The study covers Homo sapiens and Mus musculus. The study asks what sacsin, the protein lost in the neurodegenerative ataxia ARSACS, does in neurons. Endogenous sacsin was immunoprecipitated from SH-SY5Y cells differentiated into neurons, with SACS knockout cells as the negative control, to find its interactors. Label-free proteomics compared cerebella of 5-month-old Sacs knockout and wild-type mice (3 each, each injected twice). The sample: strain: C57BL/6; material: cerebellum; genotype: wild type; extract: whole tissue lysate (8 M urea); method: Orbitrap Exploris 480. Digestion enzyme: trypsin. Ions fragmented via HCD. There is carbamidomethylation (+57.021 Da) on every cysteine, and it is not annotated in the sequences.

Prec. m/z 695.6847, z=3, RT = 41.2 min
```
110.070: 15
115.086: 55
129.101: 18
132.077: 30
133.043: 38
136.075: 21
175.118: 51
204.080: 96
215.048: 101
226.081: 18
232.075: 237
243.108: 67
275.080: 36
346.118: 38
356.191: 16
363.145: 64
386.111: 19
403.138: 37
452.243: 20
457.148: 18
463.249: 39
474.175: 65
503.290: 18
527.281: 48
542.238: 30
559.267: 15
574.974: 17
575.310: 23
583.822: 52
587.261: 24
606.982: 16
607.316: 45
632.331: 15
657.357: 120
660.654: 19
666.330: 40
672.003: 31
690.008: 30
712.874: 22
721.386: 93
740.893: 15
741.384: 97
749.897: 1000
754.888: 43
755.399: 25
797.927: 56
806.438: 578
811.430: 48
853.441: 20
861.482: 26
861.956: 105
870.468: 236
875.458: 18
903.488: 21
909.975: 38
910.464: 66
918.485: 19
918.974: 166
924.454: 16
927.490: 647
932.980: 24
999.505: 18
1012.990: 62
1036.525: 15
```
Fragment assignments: y1 +R 175.118, y4 +TNL 503.290, y5 +E 632.331, y7 2+ +HR 463.249, y8 2+ +Q 527.281, y9 2+ +L 583.822, y10 2+ +F 657.357, y11 2+ +Q 721.386, y12 2+ +G 749.897, y13 2+ +L 806.438, y14 2+ +Q 870.468, y15 2+ +N 927.490, y16 3+ +C 672.003, b2 +AC 232.075, b3 +N 346.118, b4 +Q 474.175, b5 +L 587.261, y8-NH3 1036.525, y9-NH3 2+ 575.310, y11-NH3 2+ 712.874, y12-H2O 2+ 740.893, y12-NH3 2+ 741.384, y13-NH3 2+ 797.927, y14-NH3 2+ 861.956, y15-H2O 2+ 918.485, y15-NH3 2+ 918.974, b4-NH3 457.148, a2 204.080, a5 559.267, precursor-NH3 3+ 690.008, internal NQ 243.108, internal CN 275.080, internal NQL 356.191, internal CNQ 403.138, immonium H 110.070, immonium C(cam) 133.043
Interpretation: ACNQLGQFLQHRETNLR, 99%
Chemical formula: C87H141N31O27S
Theoretical neutral mass: 2084.0334 Da
Error: -0.5 ppm
Bond coverage: 13 of 16
Order not fixed by the main ion series: H11-R12, T14-L16